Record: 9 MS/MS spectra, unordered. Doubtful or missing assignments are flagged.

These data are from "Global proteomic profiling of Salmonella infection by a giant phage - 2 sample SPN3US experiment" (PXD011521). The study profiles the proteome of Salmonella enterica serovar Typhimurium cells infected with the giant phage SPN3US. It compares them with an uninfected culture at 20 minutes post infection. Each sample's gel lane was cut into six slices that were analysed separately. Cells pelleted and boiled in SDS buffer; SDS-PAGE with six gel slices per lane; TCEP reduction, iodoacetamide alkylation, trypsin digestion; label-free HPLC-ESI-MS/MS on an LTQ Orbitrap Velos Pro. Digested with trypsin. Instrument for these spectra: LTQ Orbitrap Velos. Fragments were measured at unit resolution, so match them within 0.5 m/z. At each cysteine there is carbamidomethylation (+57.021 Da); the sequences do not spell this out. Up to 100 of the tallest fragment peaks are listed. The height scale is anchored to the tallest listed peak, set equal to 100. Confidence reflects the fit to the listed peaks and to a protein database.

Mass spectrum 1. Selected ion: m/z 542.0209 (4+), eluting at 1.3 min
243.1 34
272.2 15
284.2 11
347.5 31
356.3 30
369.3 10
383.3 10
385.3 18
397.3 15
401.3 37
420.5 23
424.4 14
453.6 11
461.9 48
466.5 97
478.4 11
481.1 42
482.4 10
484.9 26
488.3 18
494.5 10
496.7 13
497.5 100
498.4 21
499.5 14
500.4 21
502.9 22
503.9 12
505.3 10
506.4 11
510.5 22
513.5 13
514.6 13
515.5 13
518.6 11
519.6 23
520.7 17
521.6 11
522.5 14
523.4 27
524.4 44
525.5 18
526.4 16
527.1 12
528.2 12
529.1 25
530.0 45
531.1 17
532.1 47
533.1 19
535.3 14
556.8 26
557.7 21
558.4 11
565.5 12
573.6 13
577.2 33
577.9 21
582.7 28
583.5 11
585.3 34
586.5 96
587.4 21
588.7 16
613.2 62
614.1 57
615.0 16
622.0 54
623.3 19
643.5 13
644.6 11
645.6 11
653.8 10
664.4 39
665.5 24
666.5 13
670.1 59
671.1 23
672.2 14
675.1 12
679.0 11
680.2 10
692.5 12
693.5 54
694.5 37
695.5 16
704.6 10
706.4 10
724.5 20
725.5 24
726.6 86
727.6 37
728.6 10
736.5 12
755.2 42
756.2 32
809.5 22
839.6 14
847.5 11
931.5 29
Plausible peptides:
1. VDLPVVADIAPEQDDSVEPR as its M+1 isotope: good
Calculated mass: 2163.0695 Da
Bonds covered: 7 of 19
Observed mass: 2164.054 Da (M+1 peak)
Stretches of unproven order: V1-V5, V6-D8, P11-S16, P19-R20
Fragment ions:
y2 272.2
y3 401.3
b10(2+) 497.5
y4 500.4
b5-H2O 506.4
b5 524.4
b5 13C 525.5
y10(2+) 586.5
y11(2+) 622.0
b8 809.5

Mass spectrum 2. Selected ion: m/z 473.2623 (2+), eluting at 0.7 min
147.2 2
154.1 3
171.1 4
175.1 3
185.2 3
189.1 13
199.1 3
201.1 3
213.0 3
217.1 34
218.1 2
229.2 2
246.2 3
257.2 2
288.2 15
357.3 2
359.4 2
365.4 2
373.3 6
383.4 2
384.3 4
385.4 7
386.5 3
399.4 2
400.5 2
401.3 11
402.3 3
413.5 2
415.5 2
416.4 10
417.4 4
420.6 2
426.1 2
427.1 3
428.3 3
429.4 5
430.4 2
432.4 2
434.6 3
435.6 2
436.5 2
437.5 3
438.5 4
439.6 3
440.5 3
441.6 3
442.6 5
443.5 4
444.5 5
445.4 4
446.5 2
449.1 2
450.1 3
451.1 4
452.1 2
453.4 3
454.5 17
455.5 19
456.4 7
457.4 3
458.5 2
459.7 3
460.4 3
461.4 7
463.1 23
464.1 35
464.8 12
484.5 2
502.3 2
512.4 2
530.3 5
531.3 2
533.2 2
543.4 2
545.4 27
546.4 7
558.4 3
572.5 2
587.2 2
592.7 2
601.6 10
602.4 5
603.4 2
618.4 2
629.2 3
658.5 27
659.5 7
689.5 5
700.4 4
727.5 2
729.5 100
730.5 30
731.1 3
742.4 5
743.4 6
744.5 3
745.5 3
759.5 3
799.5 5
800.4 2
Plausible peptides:
1. SQ[+0.9840]AIEGLVK: good
Calculated mass: 944.5179 Da
Bonds covered: 7 of 8
Observed mass: 944.510 Da
Stretches of unproven order: S1-Q2
Fragment ions:
y1 147.2
a2 189.1
b2-H2O 199.1
b2 217.1
y2-NH3 229.2
y2 246.2
b3 288.2
y3 359.4
y4-NH3 399.4
b4 401.3
b4 13C 402.3
y4 416.4
y4 13C 417.4
precursor-H2O(2+) 464.1
b5-H2O 512.4
b5 530.3
b5 13C 531.3
y5 545.4
y5 13C 546.4
y6 658.5
y6 13C 659.5
b7 700.4
y7 729.5
y7 13C 730.5
b8 799.5
b8 13C 800.4

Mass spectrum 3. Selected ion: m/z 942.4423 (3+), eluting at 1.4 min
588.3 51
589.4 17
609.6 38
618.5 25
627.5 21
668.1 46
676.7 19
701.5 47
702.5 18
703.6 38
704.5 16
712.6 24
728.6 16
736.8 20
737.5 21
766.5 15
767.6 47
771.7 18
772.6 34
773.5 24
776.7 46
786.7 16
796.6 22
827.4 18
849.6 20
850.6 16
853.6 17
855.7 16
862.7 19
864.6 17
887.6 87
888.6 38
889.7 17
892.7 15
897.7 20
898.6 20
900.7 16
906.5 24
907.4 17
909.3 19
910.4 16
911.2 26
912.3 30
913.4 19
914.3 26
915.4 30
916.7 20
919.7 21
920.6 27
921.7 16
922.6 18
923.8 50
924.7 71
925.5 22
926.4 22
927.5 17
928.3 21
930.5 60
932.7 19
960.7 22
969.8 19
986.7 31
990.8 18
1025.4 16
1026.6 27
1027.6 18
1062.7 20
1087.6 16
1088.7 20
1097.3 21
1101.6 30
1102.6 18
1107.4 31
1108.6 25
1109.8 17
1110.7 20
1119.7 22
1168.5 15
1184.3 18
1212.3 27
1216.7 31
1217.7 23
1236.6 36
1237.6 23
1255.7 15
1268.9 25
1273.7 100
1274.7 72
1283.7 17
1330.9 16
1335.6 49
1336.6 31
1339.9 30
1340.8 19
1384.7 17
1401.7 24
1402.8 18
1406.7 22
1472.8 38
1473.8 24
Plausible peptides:
1. Q[+0.9840]CIDDAAAHLSAVAQGDDVDAIEQAIK: tentative
2. QCIDDAAAHLSAVAQ[+0.9840]GDDVDAIEQAIK: speculative
These differ only in where the modification sits.
Observed mass: 2824.305 Da
Fragment ions, taking the likeliest candidate:
y5 588.3
y5 13C 589.4
y6 701.5
y6 13C 702.5
y7 772.6
y15(2+) 786.7
y8 887.6
y8 13C 888.6
b18(2+) 920.6
y9 986.7
y19(2+) 990.8
y22(2+) 1097.3
y10 1101.6
y10 13C 1102.6
b22(2+) 1119.7
b23(2+) 1184.3
y24(2+) 1212.3
y11 1216.7
y11 13C 1217.7
b12-H2O 1236.6
b12-H2O 13C 1237.6
y12-H2O 1255.7
y25(2+) 1268.9
y12 1273.7
y12 13C 1274.7
b25(2+) 1283.7
y13 1401.7
y13 13C 1402.8
b14-H2O 1406.7
y14 1472.8
y14 13C 1473.8

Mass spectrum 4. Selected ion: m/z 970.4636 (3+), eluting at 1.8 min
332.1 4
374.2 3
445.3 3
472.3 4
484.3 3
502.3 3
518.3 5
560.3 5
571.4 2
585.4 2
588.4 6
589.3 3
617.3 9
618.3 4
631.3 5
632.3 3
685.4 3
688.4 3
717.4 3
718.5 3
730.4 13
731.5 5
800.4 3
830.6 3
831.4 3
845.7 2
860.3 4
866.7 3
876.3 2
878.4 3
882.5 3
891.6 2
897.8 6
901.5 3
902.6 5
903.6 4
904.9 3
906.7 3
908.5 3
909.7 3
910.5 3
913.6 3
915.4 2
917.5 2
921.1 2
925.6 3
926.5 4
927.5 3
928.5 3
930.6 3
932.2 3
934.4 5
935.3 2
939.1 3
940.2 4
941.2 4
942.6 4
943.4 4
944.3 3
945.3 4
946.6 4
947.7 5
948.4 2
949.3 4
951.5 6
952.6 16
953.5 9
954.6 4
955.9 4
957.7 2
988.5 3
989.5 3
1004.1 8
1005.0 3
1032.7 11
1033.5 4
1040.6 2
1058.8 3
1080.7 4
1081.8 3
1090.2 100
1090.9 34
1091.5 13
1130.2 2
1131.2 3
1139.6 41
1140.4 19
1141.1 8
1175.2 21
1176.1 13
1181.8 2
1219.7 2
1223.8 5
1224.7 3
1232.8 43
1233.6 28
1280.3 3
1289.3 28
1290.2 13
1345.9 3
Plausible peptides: not identified
Observed mass: 2908.369 Da

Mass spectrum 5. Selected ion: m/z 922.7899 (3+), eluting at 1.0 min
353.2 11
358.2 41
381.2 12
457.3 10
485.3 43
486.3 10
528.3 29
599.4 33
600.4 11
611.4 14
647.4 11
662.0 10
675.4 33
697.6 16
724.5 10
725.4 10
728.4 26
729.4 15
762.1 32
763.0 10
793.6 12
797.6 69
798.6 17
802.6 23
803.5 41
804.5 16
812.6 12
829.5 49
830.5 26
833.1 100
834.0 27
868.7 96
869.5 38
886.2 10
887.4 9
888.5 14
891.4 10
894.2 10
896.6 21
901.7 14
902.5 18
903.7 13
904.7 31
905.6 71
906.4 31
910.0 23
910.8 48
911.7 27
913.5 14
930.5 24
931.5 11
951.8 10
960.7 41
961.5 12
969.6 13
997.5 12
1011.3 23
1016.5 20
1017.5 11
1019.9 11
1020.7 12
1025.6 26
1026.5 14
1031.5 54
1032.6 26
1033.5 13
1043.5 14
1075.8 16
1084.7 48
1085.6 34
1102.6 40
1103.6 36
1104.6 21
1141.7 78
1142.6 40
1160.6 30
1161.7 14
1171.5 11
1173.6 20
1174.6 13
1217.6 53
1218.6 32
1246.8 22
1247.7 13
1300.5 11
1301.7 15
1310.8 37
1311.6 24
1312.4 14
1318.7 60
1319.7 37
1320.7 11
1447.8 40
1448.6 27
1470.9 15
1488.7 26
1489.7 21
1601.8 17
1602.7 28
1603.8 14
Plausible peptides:
1. AE[+14.0157]GHNFKAQPDLAEAAATTTENPLQK: fair
2. AEGHNFK[+14.0157]AQPDLAEAAATTTENPLQK: speculative
These differ only in where the modification sits.
Observed mass: 2765.348 Da
Fragment ions, taking the likeliest candidate:
a4 381.2
y4 485.3
y4 13C 486.3
y5 599.4
y5 13C 600.4
b12(2+) 662.0
b13(2+) 697.6
y6 728.4
y6 13C 729.4
b14(2+) 762.1
b15(2+) 797.6
y7 829.5
y7 13C 830.5
b16(2+) 833.1
b17(2+) 868.7
b18-H2O(2+) 910.0
y8-NH3 913.5
y8 930.5
y8 13C 931.5
b19(2+) 969.6
b9 997.5
b20(2+) 1019.9
y9 1031.5
y9 13C 1032.6
b21(2+) 1084.7
y10 1102.6
b22(2+) 1141.7
y11 1173.6
y11 13C 1174.6
b24(2+) 1246.8
b25-H2O(2+) 1301.7
b25(2+) 1310.8

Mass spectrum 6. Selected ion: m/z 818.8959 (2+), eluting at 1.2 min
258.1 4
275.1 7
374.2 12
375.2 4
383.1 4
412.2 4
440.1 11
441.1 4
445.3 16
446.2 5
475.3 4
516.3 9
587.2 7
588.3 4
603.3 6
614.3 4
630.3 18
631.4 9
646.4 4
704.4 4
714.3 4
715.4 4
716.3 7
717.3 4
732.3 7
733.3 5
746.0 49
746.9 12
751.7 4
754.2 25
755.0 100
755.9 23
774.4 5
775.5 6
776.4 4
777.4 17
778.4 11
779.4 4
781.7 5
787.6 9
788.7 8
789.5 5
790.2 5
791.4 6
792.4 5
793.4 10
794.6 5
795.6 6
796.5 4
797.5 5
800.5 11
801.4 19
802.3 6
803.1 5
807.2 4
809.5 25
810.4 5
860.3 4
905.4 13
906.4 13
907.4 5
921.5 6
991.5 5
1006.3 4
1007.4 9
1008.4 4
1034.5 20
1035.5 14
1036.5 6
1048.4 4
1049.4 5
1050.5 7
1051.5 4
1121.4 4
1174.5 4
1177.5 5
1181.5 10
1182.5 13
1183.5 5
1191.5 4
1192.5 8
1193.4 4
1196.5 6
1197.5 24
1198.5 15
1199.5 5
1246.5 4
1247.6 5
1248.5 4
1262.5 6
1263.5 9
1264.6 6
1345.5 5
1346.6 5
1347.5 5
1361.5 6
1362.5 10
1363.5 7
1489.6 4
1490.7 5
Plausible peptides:
1. GAP[+15.9949]DVFEQFNAAVQK: tentative
Observed mass: 1635.777 Da
Fragment ions:
y2-NH3 258.1
y2 275.1
y3 374.2
y3 13C 375.2
y4 445.3
y4 13C 446.2
y5 516.3
b6 603.3
y6 630.3
y6 13C 631.4
b7-H2O 714.3
b7 732.3
y13-H2O(2+) 746.0
y13(2+) 755.0
y7 777.4
y7 13C 778.4
b8 860.3
y8 905.4
b9 1007.4
b9 13C 1008.4
y9 1034.5
y9 13C 1035.5
b10 1121.4
b11-H2O 1174.5
y10 1181.5
b11 1192.5
b11 13C 1193.4
b12-NH3 1246.5
y11-H2O 1262.5
b12 1263.5
b12 13C 1264.6
b13-NH3 1345.5
b13-NH3 13C 1346.6
b13 1362.5
b13 13C 1363.5

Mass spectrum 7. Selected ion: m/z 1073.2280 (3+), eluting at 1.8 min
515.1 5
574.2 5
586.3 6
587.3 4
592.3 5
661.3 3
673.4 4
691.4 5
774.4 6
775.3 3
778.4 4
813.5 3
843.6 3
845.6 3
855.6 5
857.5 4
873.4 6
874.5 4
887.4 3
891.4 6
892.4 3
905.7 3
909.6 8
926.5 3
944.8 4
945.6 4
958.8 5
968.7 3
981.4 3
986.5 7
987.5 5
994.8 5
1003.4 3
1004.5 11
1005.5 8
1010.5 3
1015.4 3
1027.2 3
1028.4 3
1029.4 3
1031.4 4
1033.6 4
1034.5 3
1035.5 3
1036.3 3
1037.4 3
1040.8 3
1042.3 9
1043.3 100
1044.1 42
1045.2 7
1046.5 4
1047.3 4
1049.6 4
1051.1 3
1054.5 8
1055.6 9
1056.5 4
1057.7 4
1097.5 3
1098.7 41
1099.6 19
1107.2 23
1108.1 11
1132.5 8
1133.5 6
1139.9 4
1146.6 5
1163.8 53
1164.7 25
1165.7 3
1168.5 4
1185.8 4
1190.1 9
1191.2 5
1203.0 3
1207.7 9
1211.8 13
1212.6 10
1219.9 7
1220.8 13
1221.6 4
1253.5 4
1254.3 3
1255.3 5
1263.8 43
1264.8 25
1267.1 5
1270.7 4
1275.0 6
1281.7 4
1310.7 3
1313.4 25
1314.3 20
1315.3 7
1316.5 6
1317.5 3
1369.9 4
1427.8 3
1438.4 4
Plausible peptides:
1. EFSDIVSLLQPVAGAHSAIAHFLQVPNAER as its M+1 isotope: good
Calculated mass: 3215.6727 Da
Bonds covered: 10 of 29
Observed mass: 3216.662 Da (M+1 peak)
Stretches of unproven order: E1-I5, P11-I19, A20-F22, Q24-V25, P26-R30
Fragment ions:
y5 586.3
b5 592.3
b6 691.4
b7 778.4
y7 813.5
b8 891.4
b8 13C 892.4
y8 926.5
b9 1004.5
b9 13C 1005.5
y20(2+) 1043.3
y9-H2O 1055.6
y9-H2O 13C 1056.5
y21(2+) 1107.2
b10 1132.5
b10 13C 1133.5
y22(2+) 1163.8
y24(2+) 1263.8
y11 1281.7
y25(2+) 1313.4

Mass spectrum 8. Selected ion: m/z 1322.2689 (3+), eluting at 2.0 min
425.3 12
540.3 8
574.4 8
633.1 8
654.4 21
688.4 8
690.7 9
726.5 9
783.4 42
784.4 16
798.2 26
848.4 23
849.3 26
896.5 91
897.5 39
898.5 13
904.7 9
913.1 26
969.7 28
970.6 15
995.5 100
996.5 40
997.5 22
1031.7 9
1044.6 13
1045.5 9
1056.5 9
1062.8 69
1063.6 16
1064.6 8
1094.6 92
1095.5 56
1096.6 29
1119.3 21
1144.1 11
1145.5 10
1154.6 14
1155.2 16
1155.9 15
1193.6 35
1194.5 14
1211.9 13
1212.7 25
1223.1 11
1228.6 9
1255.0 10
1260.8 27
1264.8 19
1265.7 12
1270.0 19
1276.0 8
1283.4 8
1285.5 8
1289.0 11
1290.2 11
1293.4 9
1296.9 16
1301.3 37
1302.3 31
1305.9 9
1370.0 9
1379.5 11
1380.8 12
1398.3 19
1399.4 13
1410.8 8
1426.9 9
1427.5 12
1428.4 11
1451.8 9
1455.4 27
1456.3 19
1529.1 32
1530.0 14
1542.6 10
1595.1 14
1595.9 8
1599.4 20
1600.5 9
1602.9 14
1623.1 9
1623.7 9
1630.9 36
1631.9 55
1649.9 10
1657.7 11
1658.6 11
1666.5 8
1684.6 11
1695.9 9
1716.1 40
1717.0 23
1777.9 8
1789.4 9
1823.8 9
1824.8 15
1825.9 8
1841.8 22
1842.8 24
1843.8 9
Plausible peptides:
1. SVNSM[+31.9898]GLGMM[+15.9949]GGGSLDDALGELETGSADAVVVLENDLHR: tentative
2. SVNSM[+31.9898]GLGM[+15.9949]MGGGSLDDALGELETGSADAVVVLENDLHR: speculative
3. SVNSMGLGM[+31.9898]M[+15.9949]GGGSLDDALGELETGSADAVVVLENDLHR: speculative
These differ only in where the modification sits.
Observed mass: 3963.785 Da
Fragment ions, taking the likeliest candidate:
y3 425.3
y4 540.3
y11(2+) 633.1
y5 654.4
y6 783.4
y6 13C 784.4
y16(2+) 848.4
y7 896.5
y7 13C 897.5
y8 995.5
y8 13C 996.5
y20(2+) 1062.8
y9 1094.6
y9 13C 1095.5
y21(2+) 1119.3
y22(2+) 1154.6
y10 1193.6
y10 13C 1194.5
y11 1264.8
y11 13C 1265.7
b27-NH3(2+) 1285.5
y38(3+) or b27(2+) 1293.4
y26(2+) 1370.0
y27(2+) 1398.3
y28(2+) 1426.9
b15 1427.5
b15 13C 1428.4
y29(2+) 1455.4
y30(2+) 1529.1
b16 1542.6
y32(2+) 1623.1
b17 1657.7
b17 13C 1658.6
y16 1695.9
y35(2+) 1789.4
b19-H2O or y36-H2O(2+) 1823.8
y17 1824.8
y17 13C 1825.9
b19 1841.8
b19 13C 1842.8

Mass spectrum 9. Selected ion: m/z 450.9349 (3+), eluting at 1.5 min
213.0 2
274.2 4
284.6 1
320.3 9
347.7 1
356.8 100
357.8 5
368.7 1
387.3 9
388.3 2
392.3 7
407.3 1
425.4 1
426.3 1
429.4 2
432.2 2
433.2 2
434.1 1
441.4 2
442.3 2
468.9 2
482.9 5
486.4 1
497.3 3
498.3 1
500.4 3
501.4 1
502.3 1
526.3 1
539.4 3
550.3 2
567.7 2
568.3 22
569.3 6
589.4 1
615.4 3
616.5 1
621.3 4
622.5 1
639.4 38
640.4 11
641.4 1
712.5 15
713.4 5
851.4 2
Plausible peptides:
1. [+42.0106]-LLDLAAPDIIVR: good
Calculated mass: 1349.7919 Da
Bonds covered: 7 of 11
Observed mass: 1349.783 Da
Stretches of unproven order: L1-L4, V11-R12
Fragment ions:
y2 274.2
b6(2+) 320.3
y6(2+) 356.8
y3 387.3
y3 13C 388.3
y7(2+) 392.3
b9(2+) 482.9
b4 497.3
b4 13C 498.3
y4 500.4
y4 13C 501.4
b10(2+) 539.4
b5 568.3
b5 13C 569.3
y5 615.4
y5 13C 616.5
b6-H2O 621.3
b6 639.4
b6 13C 640.4
y6 712.5
y6 13C 713.4